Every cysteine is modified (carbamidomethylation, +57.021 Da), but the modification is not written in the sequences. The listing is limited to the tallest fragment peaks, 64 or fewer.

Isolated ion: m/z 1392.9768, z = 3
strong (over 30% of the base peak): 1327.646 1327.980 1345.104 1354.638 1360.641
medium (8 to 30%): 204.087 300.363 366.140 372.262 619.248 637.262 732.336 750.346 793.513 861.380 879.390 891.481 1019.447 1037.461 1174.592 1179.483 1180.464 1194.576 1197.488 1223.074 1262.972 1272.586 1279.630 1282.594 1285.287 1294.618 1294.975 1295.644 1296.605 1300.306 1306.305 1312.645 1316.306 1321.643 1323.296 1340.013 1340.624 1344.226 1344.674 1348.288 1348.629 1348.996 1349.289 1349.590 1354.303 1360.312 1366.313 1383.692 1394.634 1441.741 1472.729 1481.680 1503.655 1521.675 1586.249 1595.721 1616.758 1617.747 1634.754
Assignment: EGPTDHLESACPLNLPLQNNHTAADM[Oxidation]YLS[Phospho]PVRS[Phospho]PKK (0.75); or EGPTDHLESACPLNLPLQNNHTAADM[Oxidation]Y[Phospho]LSPVRS[Phospho]PKK (0.10)
From protein: Retinoblastoma-associated protein (RB1, P06400)
Protein positions: 580-615
Taxon: Homo sapiens
Neutral mass: 4175.909 Da
What each peak is (best match):
* 372.262 = y3
* 619.248 = b6-H2O
* 637.262 = b6
* 732.336 = b7-H2O
* 750.346 = b7
* 793.513 = y7-H3PO4
* 861.380 = b8-H2O
* 879.390 = b8
* 891.481 = y7
* 1019.447 = b10-H2O
* 1037.461 = b10
* 1179.483 = b11-H2O
* 1197.488 = b11
* 1279.630 = y22-H3PO4++
* 1282.594 = b24-NH3++
* 1348.629 = b25++
* 1360.312 = precursor-H3PO4+++
* 1360.641 = precursor-H3PO4+++ isotope
* 1383.692 = y11-H3PO4
* 1441.741 = y25-H3PO4++
* 1481.680 = y11
* 1521.675 = b14
* 1616.758 = b15-H2O
* 1617.747 = b15-H2O isotope
* 1634.754 = b15

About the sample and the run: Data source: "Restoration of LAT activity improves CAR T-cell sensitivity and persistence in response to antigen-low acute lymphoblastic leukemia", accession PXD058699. Source species: Homo sapiens. Experimental condition: strain: Jurkat (CD22BBz CAR clone) co-incubated with NALM6; material: cells; time: 15 min co-incubation; extract: phosphopeptides (TiO2 and Fe-NTA enrichment); fraction: high pH fraction 11. The proteins were cleaved with trypsin. Instrument and fragmentation method: Q Exactive HF-X, HCD.